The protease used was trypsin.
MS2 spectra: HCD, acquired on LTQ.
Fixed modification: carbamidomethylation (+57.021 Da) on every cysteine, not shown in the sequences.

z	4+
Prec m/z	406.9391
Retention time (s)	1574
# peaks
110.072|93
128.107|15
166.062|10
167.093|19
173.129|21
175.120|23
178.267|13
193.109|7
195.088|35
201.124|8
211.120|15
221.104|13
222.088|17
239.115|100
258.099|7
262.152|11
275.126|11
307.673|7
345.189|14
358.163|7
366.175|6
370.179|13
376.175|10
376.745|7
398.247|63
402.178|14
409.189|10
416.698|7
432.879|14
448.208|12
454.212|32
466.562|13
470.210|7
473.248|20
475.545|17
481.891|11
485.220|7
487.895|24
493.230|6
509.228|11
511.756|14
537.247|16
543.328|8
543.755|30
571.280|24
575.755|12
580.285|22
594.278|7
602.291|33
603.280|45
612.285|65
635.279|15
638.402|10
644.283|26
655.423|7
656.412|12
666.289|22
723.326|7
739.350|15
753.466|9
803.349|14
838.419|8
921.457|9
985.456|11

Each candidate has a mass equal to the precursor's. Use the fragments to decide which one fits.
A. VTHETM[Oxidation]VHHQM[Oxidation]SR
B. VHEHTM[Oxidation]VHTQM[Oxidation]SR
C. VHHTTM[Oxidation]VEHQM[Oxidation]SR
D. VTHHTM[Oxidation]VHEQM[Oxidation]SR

D, which is VTHHTM[Oxidation]VHEQM[Oxidation]SR. Matched b and y ion counts: 9 for A, 6 for B, 9 for C and 13 for D.

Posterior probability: 0.99
Fragment annotation:
175.120  y1
262.152  y2
409.189  y3
537.247  y4
666.289  y5
803.349  y6
402.178  y6(2+)
575.755  y9(2+)
644.283  y10(2+)
475.545  y11(3+)
509.228  y12(3+)
201.124  b2
723.326  b6
345.189  y3-CH4SO
473.248  y4-CH4SO
602.291  y5-CH4SO
739.350  y6-CH4SO
370.179  y6-CH4SO(2+)
838.419  y7-CH4SO
985.456  y8-CH4SO
543.755  y9-CH4SO(2+)
612.285  y10-CH4SO(2+)
635.279  y10-H2O(2+)
173.129  a2
358.163  internal-THH-H2O
366.175  internal-VHE
376.175  internal-THH
485.220  internal-HTM[Oxidation]V
110.072  immonium H